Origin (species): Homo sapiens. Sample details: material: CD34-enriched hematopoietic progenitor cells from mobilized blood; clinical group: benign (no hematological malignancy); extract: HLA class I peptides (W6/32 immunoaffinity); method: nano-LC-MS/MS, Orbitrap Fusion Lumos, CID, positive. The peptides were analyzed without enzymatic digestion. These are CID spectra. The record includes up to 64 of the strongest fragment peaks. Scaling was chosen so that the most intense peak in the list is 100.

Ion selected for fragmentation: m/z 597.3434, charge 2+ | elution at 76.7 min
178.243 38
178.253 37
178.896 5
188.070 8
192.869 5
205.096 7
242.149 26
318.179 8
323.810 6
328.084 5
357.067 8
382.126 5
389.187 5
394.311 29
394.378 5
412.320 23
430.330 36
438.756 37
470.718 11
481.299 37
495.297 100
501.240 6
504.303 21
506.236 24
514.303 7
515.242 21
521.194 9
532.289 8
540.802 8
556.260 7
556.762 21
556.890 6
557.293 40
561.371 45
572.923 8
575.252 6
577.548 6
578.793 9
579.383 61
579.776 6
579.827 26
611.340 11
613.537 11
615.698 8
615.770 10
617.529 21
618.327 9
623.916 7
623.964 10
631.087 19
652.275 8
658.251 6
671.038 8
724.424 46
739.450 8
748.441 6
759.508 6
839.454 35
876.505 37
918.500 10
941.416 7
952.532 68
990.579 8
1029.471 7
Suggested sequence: LQLDIRHLW
Assignment confidence: 99%
Formula: C56H88N16O13; Calculated mass: 1192.6717 Da; Mass error: +0.5 ppm; Backbone bonds with an ion: 8 of 8; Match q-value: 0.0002; Protein: Condensin complex subunit 1 (NCAPD2, Q15021); Residues: 177-185; Organism: Homo sapiens; Observed mass: 1192.672 Da
Fragment ions:
* 205.096 = y1
* 242.149 = b2
* 318.179 = y2
* 438.756 = b7++
* 495.297 = b8++
* 532.289 = y8-NH3++
* 540.802 = y8++
* 611.340 = y4
* 724.424 = y5
* 739.450 = b6
* 839.454 = y6
* 876.505 = b7
* 952.532 = y7